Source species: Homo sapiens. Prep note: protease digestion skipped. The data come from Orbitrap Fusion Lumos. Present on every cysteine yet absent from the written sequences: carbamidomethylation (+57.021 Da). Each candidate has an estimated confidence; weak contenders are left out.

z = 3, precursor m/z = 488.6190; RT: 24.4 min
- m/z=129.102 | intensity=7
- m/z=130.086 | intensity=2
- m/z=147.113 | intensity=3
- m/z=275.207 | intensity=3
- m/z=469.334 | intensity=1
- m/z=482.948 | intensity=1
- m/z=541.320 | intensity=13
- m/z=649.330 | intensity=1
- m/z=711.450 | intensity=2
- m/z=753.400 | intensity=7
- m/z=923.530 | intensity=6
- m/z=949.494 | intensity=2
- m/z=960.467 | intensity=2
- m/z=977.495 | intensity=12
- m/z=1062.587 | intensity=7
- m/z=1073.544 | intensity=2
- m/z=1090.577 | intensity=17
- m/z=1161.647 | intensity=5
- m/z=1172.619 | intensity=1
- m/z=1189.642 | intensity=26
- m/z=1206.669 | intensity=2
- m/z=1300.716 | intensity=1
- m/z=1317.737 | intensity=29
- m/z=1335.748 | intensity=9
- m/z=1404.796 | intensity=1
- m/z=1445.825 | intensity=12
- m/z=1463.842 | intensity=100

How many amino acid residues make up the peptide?
Residue count: 12.

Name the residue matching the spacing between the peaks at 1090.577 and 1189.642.
The difference is 99.065, which corresponds to valine (V), residue mass 99.068.

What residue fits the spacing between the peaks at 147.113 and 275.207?
It works out to 128.094, which fits lysine (K) (residue mass 128.095).

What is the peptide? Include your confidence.
RLRDPDSHIVKK
Est. probability: 99%

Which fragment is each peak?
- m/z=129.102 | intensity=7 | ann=y1-H2O
- m/z=130.086 | intensity=2 | ann=y1-NH3
- m/z=147.113 | intensity=3 | ann=y1
- m/z=275.207 | intensity=3 | ann=y2
- m/z=469.334 | intensity=1 | ann=?
- m/z=482.948 | intensity=1 | ann=precursor-NH3+++
- m/z=541.320 | intensity=13 | ann=b4
- m/z=649.330 | intensity=1 | ann=internal PDSHIV
- m/z=711.450 | intensity=2 | ann=y6
- m/z=753.400 | intensity=7 | ann=b6
- m/z=923.530 | intensity=6 | ann=y8
- m/z=949.494 | intensity=2 | ann=a8
- m/z=960.467 | intensity=2 | ann=b8-NH3
- m/z=977.495 | intensity=12 | ann=b8
- m/z=1062.587 | intensity=7 | ann=a9
- m/z=1073.544 | intensity=2 | ann=b9-NH3
- m/z=1090.577 | intensity=17 | ann=b9
- m/z=1161.647 | intensity=5 | ann=a10
- m/z=1172.619 | intensity=1 | ann=b10-NH3
- m/z=1189.642 | intensity=26 | ann=b10
- m/z=1206.669 | intensity=2 | ann=?
- m/z=1300.716 | intensity=1 | ann=b11-NH3
- m/z=1317.737 | intensity=29 | ann=b11
- m/z=1335.748 | intensity=9 | ann=?
- m/z=1404.796 | intensity=1 | ann=?
- m/z=1445.825 | intensity=12 | ann=?
- m/z=1463.842 | intensity=100 | ann=precursor

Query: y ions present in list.
y1, y2, y6 and y8.

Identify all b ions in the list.
b4, b6, b8, b9, b10 and b11.